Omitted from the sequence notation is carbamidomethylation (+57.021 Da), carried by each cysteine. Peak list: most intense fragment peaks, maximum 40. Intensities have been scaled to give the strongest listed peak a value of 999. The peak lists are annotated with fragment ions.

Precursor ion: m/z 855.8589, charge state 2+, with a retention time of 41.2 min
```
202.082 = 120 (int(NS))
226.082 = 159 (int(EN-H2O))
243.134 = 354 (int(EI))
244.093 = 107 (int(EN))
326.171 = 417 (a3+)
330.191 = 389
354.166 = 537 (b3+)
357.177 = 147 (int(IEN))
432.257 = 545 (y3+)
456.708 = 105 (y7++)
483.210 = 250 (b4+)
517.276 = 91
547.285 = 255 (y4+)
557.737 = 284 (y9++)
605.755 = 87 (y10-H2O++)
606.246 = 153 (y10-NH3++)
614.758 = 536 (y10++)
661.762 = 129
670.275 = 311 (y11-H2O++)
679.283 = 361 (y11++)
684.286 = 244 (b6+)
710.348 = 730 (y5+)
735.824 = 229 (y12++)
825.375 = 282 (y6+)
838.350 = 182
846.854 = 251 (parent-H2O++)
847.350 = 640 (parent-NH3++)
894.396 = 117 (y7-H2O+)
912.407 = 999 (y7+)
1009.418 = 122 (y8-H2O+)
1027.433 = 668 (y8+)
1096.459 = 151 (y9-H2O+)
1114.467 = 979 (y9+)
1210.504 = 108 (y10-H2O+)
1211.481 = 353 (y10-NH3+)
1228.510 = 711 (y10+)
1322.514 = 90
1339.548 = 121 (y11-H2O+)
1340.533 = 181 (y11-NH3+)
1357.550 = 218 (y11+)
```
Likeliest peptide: (pyro)-QEIENSDSDYDREK
Chance of being right: 0.99
Close rivals: nothing close
PTMs: cyclisation to pyroglutamate on the N-terminus
Monoisotopic mass: 1709.7017 Da
Intensity explained: 93%
Backbone bonds with an ion: 10 of 13
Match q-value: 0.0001
Protein match: Chaperonin GroEL 2 (groEL2, P9WPE7)
Position in protein: 349-362
Taxon: Mycobacterium tuberculosis
Order not shown by the fragments: Q1-E2, R12-K14

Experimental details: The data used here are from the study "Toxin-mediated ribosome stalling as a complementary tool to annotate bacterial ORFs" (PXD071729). Sampled organism(s): Mycobacterium tuberculosis H37Rv. Digest: trypsin. Instrument | Orbitrap Eclipse.